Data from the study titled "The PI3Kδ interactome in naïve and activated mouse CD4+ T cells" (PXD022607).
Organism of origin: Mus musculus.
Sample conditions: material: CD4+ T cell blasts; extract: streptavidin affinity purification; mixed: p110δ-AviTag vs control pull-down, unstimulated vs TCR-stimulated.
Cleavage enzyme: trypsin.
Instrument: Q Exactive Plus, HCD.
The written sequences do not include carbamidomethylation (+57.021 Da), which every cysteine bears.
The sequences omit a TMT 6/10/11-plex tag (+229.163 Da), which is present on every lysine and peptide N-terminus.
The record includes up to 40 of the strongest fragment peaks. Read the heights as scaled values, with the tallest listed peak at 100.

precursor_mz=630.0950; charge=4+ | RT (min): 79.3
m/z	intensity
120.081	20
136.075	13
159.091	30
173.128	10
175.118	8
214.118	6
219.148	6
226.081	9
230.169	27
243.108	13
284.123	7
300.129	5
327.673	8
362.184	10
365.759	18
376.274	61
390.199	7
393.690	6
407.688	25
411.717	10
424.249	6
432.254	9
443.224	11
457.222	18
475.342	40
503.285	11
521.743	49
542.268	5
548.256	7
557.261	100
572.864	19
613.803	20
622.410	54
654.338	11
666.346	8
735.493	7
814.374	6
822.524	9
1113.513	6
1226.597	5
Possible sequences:
1) GHTECVEALVNQGASIFVK, 90%
Chemical formula: C105[13C]8H183N27[15N]2O33S
Explained intensity: 72%
Bond coverage: 12 of 18
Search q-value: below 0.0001
Source protein: Serine/threonine-protein phosphatase 6 regulatory ankyrin repeat subunit B (Ankrd44, B2RXR6)
Organism: Mus musculus
Neutral mass: 2516.351 Da
Stretches of unproven order: G1-H2, T3-E4, V10-A14
Ions assigned: immonium F at 120.081, internal VN at 214.118, intact tag at 230.169, internal NQ at 243.108, internal NQG at 300.129, b4^2 at 327.673, y1 at 376.274, b5^2 at 407.688, b2 at 424.249, b6^2 at 457.222, y2 at 475.342, b7^2 at 521.743, b8-H2O^2 at 548.256, b8^2 at 557.261, b9^2 at 613.803, y3 at 622.410, b4 at 654.338, y4 at 735.493, b5 at 814.374, y5 at 822.524, b8 at 1113.513, b9 at 1226.597